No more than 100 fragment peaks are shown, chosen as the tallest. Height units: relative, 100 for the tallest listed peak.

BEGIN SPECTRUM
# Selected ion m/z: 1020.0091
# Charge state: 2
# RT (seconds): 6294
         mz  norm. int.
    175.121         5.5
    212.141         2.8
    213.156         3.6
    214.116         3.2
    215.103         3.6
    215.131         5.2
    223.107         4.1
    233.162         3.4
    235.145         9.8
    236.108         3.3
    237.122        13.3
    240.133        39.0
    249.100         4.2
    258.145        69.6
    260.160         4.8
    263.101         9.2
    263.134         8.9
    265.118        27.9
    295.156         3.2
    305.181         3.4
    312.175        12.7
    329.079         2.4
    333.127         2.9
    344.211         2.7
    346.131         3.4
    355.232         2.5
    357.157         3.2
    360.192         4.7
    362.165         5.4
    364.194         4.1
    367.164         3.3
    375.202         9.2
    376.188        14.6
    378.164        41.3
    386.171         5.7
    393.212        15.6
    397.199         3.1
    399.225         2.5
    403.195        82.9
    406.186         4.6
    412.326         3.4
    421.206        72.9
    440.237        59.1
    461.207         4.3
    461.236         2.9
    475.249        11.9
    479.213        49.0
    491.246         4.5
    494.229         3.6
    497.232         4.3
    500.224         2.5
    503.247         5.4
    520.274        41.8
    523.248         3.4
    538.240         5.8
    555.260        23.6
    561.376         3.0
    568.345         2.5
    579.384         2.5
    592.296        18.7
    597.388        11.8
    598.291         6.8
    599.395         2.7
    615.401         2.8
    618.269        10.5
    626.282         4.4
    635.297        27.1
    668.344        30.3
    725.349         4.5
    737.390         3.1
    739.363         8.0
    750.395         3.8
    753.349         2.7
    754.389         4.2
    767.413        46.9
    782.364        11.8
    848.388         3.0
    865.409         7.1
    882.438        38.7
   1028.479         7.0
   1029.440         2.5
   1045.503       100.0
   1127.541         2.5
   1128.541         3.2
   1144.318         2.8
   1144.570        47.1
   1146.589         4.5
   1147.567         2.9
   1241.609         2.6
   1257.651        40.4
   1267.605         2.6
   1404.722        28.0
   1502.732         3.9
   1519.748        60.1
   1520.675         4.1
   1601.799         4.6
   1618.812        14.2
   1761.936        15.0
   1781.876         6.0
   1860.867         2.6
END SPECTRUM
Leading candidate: [Carbamyl]-ITYVDFLVYDVLDQHR (0.90)
Modified residues: carbamylation on the N-terminus
Error: -6.1 ppm
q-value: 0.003
Precursor neutral mass: 2038.004 Da
Assignments:
y1 175.121
y2 312.175
y3 440.237
y4 555.260
y5 668.344
y6 767.413
y7 882.438
y8 1045.503
y8 2+ 523.248
y9 1144.570
y10 1257.651
y11 1404.722
y12 1519.748
y13 1618.812
y14 1781.876
b2 258.145
b3 421.206
b4 520.274
b5 635.297
b6 782.364
y7-NH3 865.409
y8-NH3 1028.479
y9-NH3 1127.541
y12-NH3 1502.732
y13-NH3 1601.799
b2-H2O 240.133
b3-H2O 403.195
a3 393.212
internal VD 215.103
internal TY-CO 237.122
internal DF 263.101
internal TY 265.118
internal YVD 378.164
internal VDFL 475.249
internal TYVD 479.213
internal LVYD 491.246
y9-NH3 M+1 1128.541

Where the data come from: The sample derives from Rattus norvegicus. Recorded for this sample: strain: Sprague-Dawley; material: liver tissue. Enzyme: trypsin. Instrument: impact II.